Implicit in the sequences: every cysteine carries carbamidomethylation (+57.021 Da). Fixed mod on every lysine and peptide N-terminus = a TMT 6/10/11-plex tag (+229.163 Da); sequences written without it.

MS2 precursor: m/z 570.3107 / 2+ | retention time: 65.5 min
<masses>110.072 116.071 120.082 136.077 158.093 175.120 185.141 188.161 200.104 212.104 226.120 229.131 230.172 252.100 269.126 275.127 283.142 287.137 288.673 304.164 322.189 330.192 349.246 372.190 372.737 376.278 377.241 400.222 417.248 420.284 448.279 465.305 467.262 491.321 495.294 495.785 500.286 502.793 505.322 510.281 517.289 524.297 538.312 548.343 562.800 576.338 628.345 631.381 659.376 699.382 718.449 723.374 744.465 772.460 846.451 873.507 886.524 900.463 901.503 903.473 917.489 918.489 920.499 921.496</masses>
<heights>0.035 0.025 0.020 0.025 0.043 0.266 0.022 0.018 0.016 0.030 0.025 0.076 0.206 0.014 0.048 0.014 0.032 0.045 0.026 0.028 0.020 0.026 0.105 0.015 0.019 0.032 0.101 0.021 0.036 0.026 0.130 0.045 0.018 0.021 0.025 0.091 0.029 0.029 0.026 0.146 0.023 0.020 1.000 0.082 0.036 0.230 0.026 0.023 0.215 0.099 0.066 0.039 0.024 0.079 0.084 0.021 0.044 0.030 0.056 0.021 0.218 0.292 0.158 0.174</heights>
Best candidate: FAQM[+15.9949]IER
ID confidence: high, 99%
Other contenders: none
Molecular formula: C47[13C]4H83N12[15N]O14S
Precursor mass error: +5.3 ppm
Bonds covered: 6 of 6
Protein match: Nitrite and sulphite reductase 4Fe-4S region (Dhaf_0868, B8FX45)
Measured neutral mass: 1138.607 Da
Fragment matches: 175.120 = y1 | 304.164 = y2 | 417.248 = y3 | 377.241 = b1 | 448.279 = b2 | 576.338 = b3 | 723.374 = b4 | 158.093 = y1-NH3 | 287.137 = y2-NH3 | 400.222 = y3-NH3 | 500.286 = y4-CH4SO | 628.345 = y5-CH4SO | 699.382 = y6-CH4SO | 659.376 = b4-CH4SO | 772.460 = b5-CH4SO | 901.503 = b6-CH4SO | 349.246 = a1 | 420.284 = a2 | 548.343 = a3 | 538.312 = p-CH4SO²⁺ | 120.082 = imm(F) | 230.172 = tag ion

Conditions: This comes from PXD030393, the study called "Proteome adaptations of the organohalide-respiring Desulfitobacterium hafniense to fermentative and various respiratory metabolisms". The material is from Desulfitobacterium hafniense DCB-2. Conditions of this sample: strain: DCB-2; material: cells; extract: OFF-Gel peptide fraction; fraction: 07. Proteins were proteolysed with trypsin. MS2 spectra: HCD, acquired on Orbitrap Fusion Lumos.